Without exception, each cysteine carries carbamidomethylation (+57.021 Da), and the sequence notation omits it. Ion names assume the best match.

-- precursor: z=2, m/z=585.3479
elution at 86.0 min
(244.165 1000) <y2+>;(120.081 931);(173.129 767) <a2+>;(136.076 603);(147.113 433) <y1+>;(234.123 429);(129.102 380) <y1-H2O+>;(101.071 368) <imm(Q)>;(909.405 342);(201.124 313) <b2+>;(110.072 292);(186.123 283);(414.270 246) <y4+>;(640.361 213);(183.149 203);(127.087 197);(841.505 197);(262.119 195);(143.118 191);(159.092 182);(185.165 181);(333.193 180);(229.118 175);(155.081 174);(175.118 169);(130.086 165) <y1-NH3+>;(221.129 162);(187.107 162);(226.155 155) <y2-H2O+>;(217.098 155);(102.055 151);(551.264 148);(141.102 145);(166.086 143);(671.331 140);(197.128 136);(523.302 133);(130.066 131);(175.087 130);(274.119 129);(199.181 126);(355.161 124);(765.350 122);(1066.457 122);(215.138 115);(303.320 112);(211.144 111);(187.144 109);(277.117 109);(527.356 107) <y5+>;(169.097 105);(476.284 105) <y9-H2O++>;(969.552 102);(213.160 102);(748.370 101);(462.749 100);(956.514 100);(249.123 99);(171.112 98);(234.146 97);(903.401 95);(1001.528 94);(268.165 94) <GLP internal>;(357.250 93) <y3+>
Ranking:
1. SLQNSLIGLPK: very high, 99%
Formula: C52H92N14O16 | Mass error: -0.3 ppm | Matched intensity: 32% | Cleavages seen: 6 of 10 | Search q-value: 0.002 | Termini: one end was not made by the enzyme | Residues the ladder does not order: S1-L2, Q3-L6

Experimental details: Enzyme: trypsin. Fragmentation used: HCD.